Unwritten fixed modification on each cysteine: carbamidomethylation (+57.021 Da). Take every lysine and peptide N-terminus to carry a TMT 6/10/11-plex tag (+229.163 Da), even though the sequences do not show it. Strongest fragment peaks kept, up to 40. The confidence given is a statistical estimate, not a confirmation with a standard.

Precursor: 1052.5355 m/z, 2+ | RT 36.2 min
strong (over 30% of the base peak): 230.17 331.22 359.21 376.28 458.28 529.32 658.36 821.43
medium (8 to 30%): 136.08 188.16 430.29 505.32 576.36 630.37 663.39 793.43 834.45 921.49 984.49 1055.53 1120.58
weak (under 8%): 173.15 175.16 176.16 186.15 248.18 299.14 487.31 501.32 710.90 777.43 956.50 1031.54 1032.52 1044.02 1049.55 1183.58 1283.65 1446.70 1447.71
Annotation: y1 +K at 376.28 | y2 +E at 505.32 | y3 +A at 576.36 | y4 +S at 663.39 | y5 +N at 777.43 | y6 +G at 834.45 | y7 +S at 921.49 | y8 +Q at 1049.55 | y9 +A at 1120.58 | y10 +Y at 1283.65 | y11 +Y at 1446.70 | b1 +E at 359.21 | b2 +V at 458.28 | b3 +A at 529.32 | b4 +E at 658.36 | b5 +Y at 821.43 | b6 +Y at 984.49 | b7 +A at 1055.53 | b8 +Q at 1183.58 | y2-H2O at 487.31 | y8-H2O at 1031.54 | y8-NH3 at 1032.52 | a1 at 331.22 | a2 at 430.29 | a3 at 501.32 | a4 at 630.37 | a5 at 793.43 | a6 at 956.50 | parent-NH3 2+ at 1044.02 | immonium Y at 136.08 | whole tag at 230.17 | y11 13C at 1447.71
Candidate sequences:
1. EVAEYYAQSGNSAEK (prob. 99%)
Modified residues: only the fixed ones | Precursor error: +1.8 ppm | Organism: Mus musculus | Precursor neutral mass: 2103.056 Da | Residues whose order the peaks leave open: none

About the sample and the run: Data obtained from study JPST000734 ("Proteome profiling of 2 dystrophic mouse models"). The analysed material came from Mus musculus. Recorded for this sample: strain: C57BL/6 background; material: tibialis anterior muscle; health: mixed: healthy and Duchenne muscular dystrophy models; time: 16 weeks of age; multiplexed genotypes: wild type, mdx, mdx52 (3 mice each); fraction: IEF fraction 33. The peptides result from digestion with trypsin. The mass spectrometer used was Q Exactive, with HCD as the fragmentation method.